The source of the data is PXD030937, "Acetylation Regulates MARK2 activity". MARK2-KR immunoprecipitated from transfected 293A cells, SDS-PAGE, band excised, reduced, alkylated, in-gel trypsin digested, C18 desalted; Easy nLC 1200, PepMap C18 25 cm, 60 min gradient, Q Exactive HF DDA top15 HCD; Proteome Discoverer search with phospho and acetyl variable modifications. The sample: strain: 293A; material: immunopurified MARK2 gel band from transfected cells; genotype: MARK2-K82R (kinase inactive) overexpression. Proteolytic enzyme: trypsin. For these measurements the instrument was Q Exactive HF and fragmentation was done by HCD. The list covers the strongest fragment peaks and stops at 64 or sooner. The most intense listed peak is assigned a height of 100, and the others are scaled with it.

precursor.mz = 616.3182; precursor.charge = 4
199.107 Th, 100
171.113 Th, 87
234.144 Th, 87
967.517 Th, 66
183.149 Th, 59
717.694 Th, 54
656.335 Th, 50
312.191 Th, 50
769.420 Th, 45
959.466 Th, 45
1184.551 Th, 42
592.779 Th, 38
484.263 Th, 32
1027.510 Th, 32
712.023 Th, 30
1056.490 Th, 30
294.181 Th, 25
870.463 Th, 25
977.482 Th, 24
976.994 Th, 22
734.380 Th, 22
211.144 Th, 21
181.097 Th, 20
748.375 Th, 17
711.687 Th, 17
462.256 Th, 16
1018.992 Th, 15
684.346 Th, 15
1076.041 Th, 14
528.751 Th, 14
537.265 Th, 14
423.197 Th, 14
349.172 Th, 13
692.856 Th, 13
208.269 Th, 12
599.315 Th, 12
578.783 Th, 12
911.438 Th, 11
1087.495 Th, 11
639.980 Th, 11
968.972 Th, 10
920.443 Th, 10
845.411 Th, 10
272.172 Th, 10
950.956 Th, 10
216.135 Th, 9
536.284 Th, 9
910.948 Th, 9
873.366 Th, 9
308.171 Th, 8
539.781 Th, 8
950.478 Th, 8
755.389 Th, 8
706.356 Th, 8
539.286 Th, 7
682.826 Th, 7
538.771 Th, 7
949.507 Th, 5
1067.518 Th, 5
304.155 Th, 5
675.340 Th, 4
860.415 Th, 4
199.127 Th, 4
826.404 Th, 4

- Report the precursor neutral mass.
  Using (m/z − 1.00728) × 4, the mass is 2461.244 Da.

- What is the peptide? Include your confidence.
  TPLPTLNERDTEQPTLGHLDSK
Estimated confidence: very high

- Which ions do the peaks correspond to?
  171.113 (a2) | 181.097 (b2-H2O) | 183.149 (int PL-CO) | 199.107 (b2) | 211.144 (int PL) | 216.135 (y2-H2O) | 234.144 (y2) | 294.181 (b3-H2O) | 308.171 (int LGH) | 312.191 (b3) | 349.172 (y3) | 423.197 (int GHLD) | 462.256 (y4) | 484.263 (y9(2+)) | 539.286 (y10-H2O(2+)) | 539.781 (y10-NH3(2+)) | 599.315 (y5) | 656.335 (y6) | 675.340 (b12-H2O(2+)) | 684.346 (b12(2+)) | 717.694 (y19(3+)) | 748.375 (b13(2+)) | 755.389 (y20(3+)) | 769.420 (y7) | 870.463 (y8) | 911.438 (y16-H2O(2+)) | 920.443 (y16(2+)) | 949.507 (y9-H2O) | 967.517 (y9) | 976.994 (y17(2+)) | 1018.992 (y18-NH3(2+)) | 1027.510 (y18(2+)) | 1067.518 (y19-NH3(2+)) | 1076.041 (y19(2+))

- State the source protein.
  Serine/threonine-protein kinase MARK2 (MARK2, Q7KZI7), residues 6 to 27.

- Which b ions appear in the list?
  b2, b3, b12 and b13.

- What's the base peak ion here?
  The signal at m/z 199.107 corresponds to b2, namely the first 2 residues (TP), charge 1+.

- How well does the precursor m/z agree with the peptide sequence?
  The calculated m/z comes out at 616.3185, for an error of -0.5 ppm.